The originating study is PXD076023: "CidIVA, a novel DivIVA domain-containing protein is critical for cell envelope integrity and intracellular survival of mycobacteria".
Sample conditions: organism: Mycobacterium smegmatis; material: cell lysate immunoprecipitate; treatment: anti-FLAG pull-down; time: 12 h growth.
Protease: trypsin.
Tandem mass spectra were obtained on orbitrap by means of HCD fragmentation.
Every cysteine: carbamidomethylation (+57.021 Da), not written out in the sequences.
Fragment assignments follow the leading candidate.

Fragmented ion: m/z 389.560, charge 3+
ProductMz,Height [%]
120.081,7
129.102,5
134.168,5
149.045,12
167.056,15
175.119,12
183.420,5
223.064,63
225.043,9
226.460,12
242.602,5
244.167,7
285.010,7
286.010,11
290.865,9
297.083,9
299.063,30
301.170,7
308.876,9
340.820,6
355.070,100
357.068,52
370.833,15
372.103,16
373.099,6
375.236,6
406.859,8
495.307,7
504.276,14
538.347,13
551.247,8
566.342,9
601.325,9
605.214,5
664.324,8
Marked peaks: 175.12 y1 | 375.24 y3 | 504.28 y4 | 301.17 y5++ | 495.31 b5 | 566.34 b6 | 538.35 a6
First choice: IRPGAAPEVTR
Estimated confidence: probable
Share of listed intensity explained: 13%
Bonds covered: 5 of 10
Measured neutral mass: 1165.658 Da
Residues whose order the peaks leave open: I1-A5, V9-T10